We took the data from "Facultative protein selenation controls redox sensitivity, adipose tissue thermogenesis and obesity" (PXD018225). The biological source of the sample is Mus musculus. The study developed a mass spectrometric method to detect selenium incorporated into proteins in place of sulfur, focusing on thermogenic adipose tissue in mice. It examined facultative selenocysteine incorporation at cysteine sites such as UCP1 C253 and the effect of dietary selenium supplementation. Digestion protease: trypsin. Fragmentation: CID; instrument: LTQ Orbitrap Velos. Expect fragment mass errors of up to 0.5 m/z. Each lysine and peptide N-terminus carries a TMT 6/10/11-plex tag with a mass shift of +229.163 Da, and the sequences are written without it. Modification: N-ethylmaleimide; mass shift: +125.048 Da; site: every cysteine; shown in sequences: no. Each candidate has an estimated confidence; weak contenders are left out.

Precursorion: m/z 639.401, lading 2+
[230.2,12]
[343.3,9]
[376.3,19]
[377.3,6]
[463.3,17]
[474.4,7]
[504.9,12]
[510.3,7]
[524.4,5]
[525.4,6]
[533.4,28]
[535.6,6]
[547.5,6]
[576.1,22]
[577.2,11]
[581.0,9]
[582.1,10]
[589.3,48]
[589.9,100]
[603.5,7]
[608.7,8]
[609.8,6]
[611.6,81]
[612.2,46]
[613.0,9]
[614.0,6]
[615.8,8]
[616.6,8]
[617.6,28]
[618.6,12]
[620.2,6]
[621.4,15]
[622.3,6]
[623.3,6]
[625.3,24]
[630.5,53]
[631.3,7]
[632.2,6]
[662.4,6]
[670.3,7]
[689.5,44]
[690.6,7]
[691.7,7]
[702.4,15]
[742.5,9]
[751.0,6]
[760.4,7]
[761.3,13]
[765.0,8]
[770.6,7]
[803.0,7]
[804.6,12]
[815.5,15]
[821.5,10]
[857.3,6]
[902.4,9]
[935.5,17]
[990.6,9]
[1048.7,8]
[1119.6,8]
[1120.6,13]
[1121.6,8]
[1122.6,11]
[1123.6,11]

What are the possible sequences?
LMDLLSK
Chance of being right: 0.90
Close rivals: IMDLLSK (confidence 0.05)
The sequence fits with Ile and with Leu.

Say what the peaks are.
376.3 -> y1, 463.3 -> y2, 689.5 -> y4, 804.6 -> y5, 935.5 -> y6, 343.3 -> b1, 474.4 -> b2, 589.3 -> b3, 702.4 -> b4, 815.5 -> b5, 902.4 -> b6, 630.5 -> precursor-H2O^2, 377.3 -> y1 isotope, 690.6 -> y4 isotope